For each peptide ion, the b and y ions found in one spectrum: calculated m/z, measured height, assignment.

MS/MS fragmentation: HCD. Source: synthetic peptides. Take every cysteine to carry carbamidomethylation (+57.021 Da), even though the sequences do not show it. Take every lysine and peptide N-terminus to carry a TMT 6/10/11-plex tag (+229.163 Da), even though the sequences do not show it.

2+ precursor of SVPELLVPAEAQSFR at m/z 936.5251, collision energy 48
175.119 = 0.17 y1
317.202 = 1.00 b1
322.187 = 0.05 y2
409.219 = 0.03 y3
416.271 = 0.25 b2
537.278 = 0.01 y4
608.315 = 0.06 y5
642.366 = 0.14 b4
755.450 = 0.07 b5
868.534 = 0.03 b6
905.448 = 0.05 y8
1004.516 = 0.01 y9

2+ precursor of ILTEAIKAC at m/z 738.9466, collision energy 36
343.254 = 1.00 b1
456.338 = 0.19 b2
557.386 = 0.16 b3
607.344 = 0.22 y3
614.407 = 0.33 b7^2
649.926 = 0.22 b8^2
686.429 = 0.30 b4
757.466 = 0.40 b5
791.465 = 0.21 y5
870.550 = 0.27 b6
920.507 = 0.14 y6
1021.555 = 0.29 y7
1134.639 = 0.36 y8

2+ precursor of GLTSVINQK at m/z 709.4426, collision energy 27
287.192 = 0.23 b1
376.276 = 0.48 y1
400.276 = 0.53 b2
501.323 = 0.35 b3
504.334 = 0.23 y2
588.355 = 0.31 b4
618.377 = 0.61 y3
687.424 = 1.00 b5
731.461 = 0.68 y4
800.508 = 0.46 b6
830.530 = 0.11 y5
914.551 = 0.13 b7
917.562 = 0.21 y6
1042.609 = 0.12 b8

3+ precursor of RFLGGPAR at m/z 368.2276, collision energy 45
172.108 = 0.10 y3^2
175.119 = 1.00 y1
193.639 = 0.28 b1^2
229.130 = 0.10 y5^2
246.156 = 0.18 y2
267.173 = 0.04 b2^2
323.716 = 0.03 b3^2
343.209 = 0.10 y3
352.226 = 0.09 b4^2
380.737 = 0.14 b5^2
386.271 = 0.06 b1
400.230 = 0.11 y4
457.252 = 0.28 y5
570.336 = 0.07 y6
703.445 = 0.03 b4
717.404 = 0.06 y7
760.467 = 0.02 b5

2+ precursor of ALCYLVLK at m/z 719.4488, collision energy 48
301.207 = 1.00 b1
376.276 = 0.46 y1
414.291 = 0.46 b2
489.360 = 0.34 y2
574.322 = 0.75 b3
588.428 = 0.15 y3
701.512 = 0.06 y4
737.385 = 0.47 b4
850.469 = 0.30 b5
864.576 = 0.03 y5
949.538 = 0.07 b6
1062.622 = 0.02 b7